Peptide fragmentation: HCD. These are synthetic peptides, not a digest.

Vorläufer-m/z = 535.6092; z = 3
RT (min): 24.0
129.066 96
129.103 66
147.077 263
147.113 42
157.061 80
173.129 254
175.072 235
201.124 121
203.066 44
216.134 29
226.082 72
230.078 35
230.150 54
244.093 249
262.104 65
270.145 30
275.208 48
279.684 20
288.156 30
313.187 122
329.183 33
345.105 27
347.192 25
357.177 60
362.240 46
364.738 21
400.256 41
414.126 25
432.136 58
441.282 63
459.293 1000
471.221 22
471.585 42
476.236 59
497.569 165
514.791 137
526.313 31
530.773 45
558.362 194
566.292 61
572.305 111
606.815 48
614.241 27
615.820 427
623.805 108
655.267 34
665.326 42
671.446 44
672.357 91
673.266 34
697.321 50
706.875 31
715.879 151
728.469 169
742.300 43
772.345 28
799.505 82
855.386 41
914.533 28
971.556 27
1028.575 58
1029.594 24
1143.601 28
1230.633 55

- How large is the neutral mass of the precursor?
  Mass (neutral) 1603.806 Da, computed as (m/z − 1.00728) × 3.

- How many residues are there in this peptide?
  17 residues in total.

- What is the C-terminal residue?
  Lysine, i.e. K.

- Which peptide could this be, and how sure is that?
  SSSLSDGGDAGLVPSKK, secure

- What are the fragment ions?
  459.29 = y4, 615.82 = y13²⁺, 147.08 = a2, 173.13 = int SL-CO, 244.09 = b3-H2O, 175.07 = b2, 558.36 = y5, 728.47 = y7, 715.88 = y15²⁺, 514.79 = y11²⁺, 313.19 = int PSK, 201.12 = int SL, 572.31 = y12²⁺, 129.07 = int AG, 672.36 = y14²⁺, 799.51 = y8, 157.06 = b2-H2O, 129.10 = y1-H2O, 262.10 = b3, 441.28 = y4-H2O, 357.18 = b4-H2O, 1028.58 = y11, 1230.63 = y13, 230.15 = y4²⁺, 606.82 = y13-H2O²⁺, 275.21 = y2, 362.24 = y3, 671.45 = y6, 203.07 = int SD, 147.11 = y1, 400.26 = y8²⁺, 230.08 = int DGG, 706.88 = y15-H2O²⁺, 288.16 = int SSL, 270.15 = int SSL-H2O, 216.13 = int SK, 1143.60 = y12, 914.53 = y9, 971.56 = y10, 345.11 = int DGGD, 364.74 = y7²⁺, 279.68 = y5²⁺